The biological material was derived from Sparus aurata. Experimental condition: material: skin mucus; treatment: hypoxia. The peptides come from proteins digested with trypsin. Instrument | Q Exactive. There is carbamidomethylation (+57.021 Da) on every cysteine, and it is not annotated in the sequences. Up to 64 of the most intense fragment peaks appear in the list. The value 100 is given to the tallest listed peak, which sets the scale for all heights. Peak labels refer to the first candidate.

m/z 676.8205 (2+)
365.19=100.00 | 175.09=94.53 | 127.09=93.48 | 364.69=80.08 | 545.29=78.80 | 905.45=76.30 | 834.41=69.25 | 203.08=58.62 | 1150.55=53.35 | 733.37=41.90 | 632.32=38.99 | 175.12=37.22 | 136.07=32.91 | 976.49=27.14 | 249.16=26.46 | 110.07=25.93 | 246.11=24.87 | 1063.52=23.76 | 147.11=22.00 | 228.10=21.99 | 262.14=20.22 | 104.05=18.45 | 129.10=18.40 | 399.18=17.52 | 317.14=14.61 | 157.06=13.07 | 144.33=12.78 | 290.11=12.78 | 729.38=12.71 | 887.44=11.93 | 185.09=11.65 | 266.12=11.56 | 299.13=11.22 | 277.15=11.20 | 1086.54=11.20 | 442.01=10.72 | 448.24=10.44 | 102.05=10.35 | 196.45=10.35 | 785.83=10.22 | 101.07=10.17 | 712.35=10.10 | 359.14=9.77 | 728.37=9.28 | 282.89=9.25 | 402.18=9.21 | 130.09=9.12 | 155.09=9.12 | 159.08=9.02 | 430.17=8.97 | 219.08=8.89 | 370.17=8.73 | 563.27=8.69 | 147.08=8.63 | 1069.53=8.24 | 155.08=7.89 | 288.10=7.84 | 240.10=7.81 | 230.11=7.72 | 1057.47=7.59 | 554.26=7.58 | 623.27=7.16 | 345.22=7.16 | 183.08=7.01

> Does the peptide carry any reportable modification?
No.

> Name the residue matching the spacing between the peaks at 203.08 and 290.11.
Gap: 87.03 | Match: serine (S) | Residue mass: 87.03

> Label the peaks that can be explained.
147.11 -> y1+ +K; 262.14 -> y2+ +D; 448.24 -> y4+ +SV; 545.29 -> y5+ +P; 632.32 -> y6+ +S; 733.37 -> y7+ +T; 834.41 -> y8+ +T; 905.45 -> y9+ +A; 976.49 -> y10+ +A; 1063.52 -> y11+ +S; 1150.55 -> y12+ +S; 203.08 -> b2+ +AM; 290.11 -> b3+ +S; 129.10 -> y1-H2O+; 130.09 -> y1-NH3+; 887.44 -> y9-H2O+; 359.14 -> b4-H2O+; 430.17 -> b5-H2O+; 175.09 -> a2+; 159.08 -> internal SA; 185.09 -> internal SP; 219.08 -> internal MS; 228.10 -> internal SSA-H2O; 230.11 -> internal SAA; 246.11 -> internal SSA; 317.14 -> internal SSAA; 399.18 -> internal PSVD; 104.05 -> Imm-M

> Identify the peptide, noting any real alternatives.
{"AMSSAATTSPSVDK": "99%"}